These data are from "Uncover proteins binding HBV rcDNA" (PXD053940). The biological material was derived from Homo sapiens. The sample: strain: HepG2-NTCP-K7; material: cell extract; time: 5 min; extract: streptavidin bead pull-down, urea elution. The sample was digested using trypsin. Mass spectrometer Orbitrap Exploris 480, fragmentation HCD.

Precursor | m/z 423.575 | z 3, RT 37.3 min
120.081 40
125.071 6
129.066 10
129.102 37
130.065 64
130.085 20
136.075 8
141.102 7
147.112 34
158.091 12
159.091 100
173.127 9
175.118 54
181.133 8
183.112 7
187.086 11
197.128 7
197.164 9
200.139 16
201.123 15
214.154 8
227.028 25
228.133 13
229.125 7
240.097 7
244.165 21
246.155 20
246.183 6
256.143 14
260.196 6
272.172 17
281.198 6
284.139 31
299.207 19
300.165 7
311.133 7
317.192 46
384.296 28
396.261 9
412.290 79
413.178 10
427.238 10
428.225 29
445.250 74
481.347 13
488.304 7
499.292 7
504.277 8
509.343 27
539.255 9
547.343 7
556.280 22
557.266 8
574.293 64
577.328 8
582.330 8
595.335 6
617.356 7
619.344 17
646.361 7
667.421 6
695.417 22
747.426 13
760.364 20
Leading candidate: KGLIPWEQAAR (secure)
Share of listed intensity explained: 57% | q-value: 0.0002 | Measured neutral mass: 1267.703 Da
What each peak is: 141.102 b3-H2O++, 158.091 y1-NH3, 159.091 imm W, 175.118 y1, 246.155 y2, 256.143 internal PW-CO, 281.198 b3-H2O, 284.139 internal PW, 299.207 b3, 300.165 y3-NH3, 317.192 y3, 384.296 a4, 412.290 b4, 413.178 internal PWE, 427.238 y4-H2O, 428.225 y4-NH3, 445.250 y4, 481.347 a5, 509.343 b5, 556.280 y5-H2O, 557.266 y5-NH3, 574.293 y5, 695.417 b6, 760.364 y6